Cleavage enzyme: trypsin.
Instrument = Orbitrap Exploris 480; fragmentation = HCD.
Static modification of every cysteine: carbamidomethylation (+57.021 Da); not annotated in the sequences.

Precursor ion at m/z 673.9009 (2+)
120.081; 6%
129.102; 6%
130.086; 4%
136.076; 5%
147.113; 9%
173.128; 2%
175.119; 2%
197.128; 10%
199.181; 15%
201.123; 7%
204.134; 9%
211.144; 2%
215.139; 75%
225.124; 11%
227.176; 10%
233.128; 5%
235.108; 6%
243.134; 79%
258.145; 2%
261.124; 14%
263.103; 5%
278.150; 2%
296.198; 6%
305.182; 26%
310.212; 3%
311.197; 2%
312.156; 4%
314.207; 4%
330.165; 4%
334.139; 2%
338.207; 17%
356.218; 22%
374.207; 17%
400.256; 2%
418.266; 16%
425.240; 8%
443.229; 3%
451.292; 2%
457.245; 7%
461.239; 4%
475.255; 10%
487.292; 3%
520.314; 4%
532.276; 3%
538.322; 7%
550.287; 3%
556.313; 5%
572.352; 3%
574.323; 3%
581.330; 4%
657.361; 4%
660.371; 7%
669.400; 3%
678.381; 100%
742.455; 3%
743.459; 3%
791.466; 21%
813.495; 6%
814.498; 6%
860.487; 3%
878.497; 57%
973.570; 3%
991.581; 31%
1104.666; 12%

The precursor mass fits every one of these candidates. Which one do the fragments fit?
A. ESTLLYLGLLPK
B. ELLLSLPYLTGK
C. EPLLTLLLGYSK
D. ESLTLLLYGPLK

ELLLSLPYLTGK, candidate B. b and y ions matched: 1 for A, 12 for B, 1 for C and 2 for D.

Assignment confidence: 99%
Peak labels: 129.102 (y(1)-H2O); 130.086 (y(1)-NH3); 136.076 (imm. Y); 147.113 (y(1)); 173.128 (int. LS-CO); 199.181 (int. LL-CO); 201.123 (int. LS); 204.134 (y(2)); 211.144 (int. LP); 215.139 (a(2)); 225.124 (b(2)-H2O); 227.176 (int. LL); 233.128 (int. PY-CO); 243.134 (b(2)); 261.124 (int. PY); 296.198 (int. LLS-H2O); 305.182 (y(3)); 314.207 (int. LLS); 338.207 (b(3)-H2O); 356.218 (b(3)); 374.207 (int. LPY); 400.256 (y(4)-H2O); 418.266 (y(4)); 451.292 (b(4)-H2O); 461.239 (int. SLPY); 475.255 (int. PYLT); 487.292 (y(9)-H2O++); 532.276 (int. PYLTG); 538.322 (b(5)-H2O); 581.330 (y(5)); 660.371 (y(6)-H2O); 678.381 (y(6)); 791.466 (y(7)); 860.487 (y(8)-H2O); 878.497 (y(8)); 973.570 (y(9)-H2O); 991.581 (y(9)); 1104.666 (y(10))